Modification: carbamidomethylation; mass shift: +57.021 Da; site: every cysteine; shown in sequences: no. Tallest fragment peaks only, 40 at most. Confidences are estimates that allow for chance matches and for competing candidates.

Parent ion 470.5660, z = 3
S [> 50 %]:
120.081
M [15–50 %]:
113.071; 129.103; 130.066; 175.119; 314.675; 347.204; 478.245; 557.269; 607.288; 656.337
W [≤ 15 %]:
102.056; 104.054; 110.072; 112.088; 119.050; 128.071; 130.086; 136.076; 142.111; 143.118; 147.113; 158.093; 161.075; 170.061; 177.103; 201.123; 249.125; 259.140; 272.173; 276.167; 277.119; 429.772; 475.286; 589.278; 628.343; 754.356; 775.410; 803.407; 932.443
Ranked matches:
#1 DGVREVFEMATR, 0.99
Modified residues: none
Elemental formula: C59H96N18O20S
Precursor error: -0.5 ppm
Explained intensity: 65%
Bond coverage: 7 of 11
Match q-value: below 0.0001
Source protein: Transforming protein RhoA (RHOA, P61586)
Organism: Homo sapiens
Observed mass: 1408.676 Da
Residues whose order the peaks leave open: D1-E5
What each peak is: 175.119 (y1); 276.167 (y2); 347.204 (y3); 478.245 (y4); 607.288 (y5); 754.356 (y6); 557.269 (b5); 656.337 (b6); 803.407 (b7); 932.443 (b8); 158.093 (y1-NH3); 259.140 (y2-NH3); 589.278 (y5-H2O); 628.343 (a6); 775.410 (a7); 249.125 (internal FE-CO); 277.119 (internal FE); 102.056 (Imm-E); 104.054 (Imm-M); 112.088 (Imm-R-NH3); 120.081 (Imm-F)

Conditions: Sample species: Homo sapiens. Sample conditions: treatment: vehicle (DMSO); time: 7 h; method: label-free. Digestion of the proteins employed trypsin. Peptide fragmentation: HCD.